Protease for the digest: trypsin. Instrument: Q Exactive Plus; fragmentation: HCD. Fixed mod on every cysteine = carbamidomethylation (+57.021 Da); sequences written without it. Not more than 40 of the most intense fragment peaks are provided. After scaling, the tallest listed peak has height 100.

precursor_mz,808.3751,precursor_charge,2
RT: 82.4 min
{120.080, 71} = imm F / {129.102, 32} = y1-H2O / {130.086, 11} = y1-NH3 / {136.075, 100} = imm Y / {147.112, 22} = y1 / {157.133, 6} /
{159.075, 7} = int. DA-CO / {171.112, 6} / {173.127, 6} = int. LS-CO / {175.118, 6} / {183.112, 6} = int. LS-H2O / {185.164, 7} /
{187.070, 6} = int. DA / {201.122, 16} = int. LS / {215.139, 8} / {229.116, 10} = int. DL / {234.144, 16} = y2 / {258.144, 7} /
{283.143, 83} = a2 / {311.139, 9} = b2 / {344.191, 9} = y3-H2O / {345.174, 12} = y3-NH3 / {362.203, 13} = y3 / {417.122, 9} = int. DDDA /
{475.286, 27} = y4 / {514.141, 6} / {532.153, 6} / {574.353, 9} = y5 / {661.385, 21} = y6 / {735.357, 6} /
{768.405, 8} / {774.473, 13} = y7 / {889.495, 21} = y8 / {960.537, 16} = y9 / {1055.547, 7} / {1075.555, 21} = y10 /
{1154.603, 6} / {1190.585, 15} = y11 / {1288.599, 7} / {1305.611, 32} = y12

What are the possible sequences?
FYDDDADLSVIQSK 0.99